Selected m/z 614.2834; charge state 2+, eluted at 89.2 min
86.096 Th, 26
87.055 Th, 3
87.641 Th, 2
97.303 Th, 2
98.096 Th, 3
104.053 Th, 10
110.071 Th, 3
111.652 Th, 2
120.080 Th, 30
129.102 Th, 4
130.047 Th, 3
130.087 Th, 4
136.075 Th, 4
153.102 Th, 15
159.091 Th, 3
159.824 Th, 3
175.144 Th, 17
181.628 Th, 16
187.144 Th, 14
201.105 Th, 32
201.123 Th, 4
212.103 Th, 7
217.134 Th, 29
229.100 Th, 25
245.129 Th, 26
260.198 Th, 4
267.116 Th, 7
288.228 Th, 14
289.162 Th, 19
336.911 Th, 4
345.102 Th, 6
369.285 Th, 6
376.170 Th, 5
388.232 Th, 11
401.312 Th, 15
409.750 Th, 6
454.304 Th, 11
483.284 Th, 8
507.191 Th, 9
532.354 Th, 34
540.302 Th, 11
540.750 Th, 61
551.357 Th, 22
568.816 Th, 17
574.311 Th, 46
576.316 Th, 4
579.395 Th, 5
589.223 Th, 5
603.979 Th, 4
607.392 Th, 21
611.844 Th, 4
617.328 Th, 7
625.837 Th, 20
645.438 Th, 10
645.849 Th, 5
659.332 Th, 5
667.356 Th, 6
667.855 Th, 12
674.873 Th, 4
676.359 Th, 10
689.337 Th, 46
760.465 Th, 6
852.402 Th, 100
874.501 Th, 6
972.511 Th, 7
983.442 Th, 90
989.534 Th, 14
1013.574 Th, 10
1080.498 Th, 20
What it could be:
1. FPMYDWVGGR (prob. 99%)
Chemical formula: C58H78N14O14S | Share of listed intensity explained: 55% | Bond coverage: 7 of 9 | Neutral mass: 1226.552 Da
Ions assigned:
- 104.053: imm(M)
- 120.080: imm(F)
- 136.075: imm(Y)
- 159.091: imm(W)
- 201.105: int PM-CO
- 217.134: a2
- 229.100: int PM
- 245.129: b2
- 289.162: y3
- 376.170: b3
- 388.232: y4
- 507.191: int PMYD
- 540.750: y9++
- 574.311: y5
- 689.337: y6
- 852.402: y7
- 983.442: y8
- 1080.498: y9

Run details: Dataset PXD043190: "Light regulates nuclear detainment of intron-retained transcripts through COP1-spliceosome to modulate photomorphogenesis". The sample was prepared from Arabidopsis thaliana. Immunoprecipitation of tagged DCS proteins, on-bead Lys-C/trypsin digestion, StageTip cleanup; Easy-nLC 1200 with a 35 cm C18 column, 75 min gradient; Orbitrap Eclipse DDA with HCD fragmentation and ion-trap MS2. Sample conditions: genotype: DCS2 overexpression (YFP tag); treatment: immunoprecipitation bait DCS2 (YFP tag). Enzyme: trypsin. These are HCD spectra.